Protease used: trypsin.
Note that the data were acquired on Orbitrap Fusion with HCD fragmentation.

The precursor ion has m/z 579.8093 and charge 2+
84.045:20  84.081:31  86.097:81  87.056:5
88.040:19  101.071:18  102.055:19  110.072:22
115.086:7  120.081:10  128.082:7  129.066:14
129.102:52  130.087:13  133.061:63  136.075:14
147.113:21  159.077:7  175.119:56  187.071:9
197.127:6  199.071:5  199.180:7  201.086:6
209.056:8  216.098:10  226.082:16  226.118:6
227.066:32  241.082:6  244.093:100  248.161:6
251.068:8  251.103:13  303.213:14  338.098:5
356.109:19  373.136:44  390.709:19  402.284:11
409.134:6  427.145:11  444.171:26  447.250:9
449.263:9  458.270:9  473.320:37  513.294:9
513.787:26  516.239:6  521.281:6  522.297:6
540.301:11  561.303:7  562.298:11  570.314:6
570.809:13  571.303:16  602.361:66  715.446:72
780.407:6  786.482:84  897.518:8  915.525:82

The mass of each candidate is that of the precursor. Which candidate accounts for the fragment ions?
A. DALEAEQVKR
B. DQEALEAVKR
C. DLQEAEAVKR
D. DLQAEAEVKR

B fits best.

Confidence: confident
Ion assignments:
84.045,E-18 immonium
84.081,K-17 immonium
86.097,L/I immonium
88.040,a(1)
101.071,Q immonium
102.055,E immonium
175.119,y(1)
201.086,int. EA
216.098,a(2)
226.082,b(2)-18
227.066,b(2)-17
244.093,b(2)
303.213,y(2)
356.109,b(3)-17
373.136,b(3)
402.284,y(3)
427.145,b(4)-17
444.171,b(4)
449.263,y(8)-18^2
458.270,y(8)^2
473.320,y(4)
513.294,y(9)-18^2
513.787,y(9)-17^2
522.297,y(9)^2
570.809,precursor-18^2
602.361,y(5)
715.446,y(6)
786.482,y(7)
897.518,y(8)-18
915.525,y(8)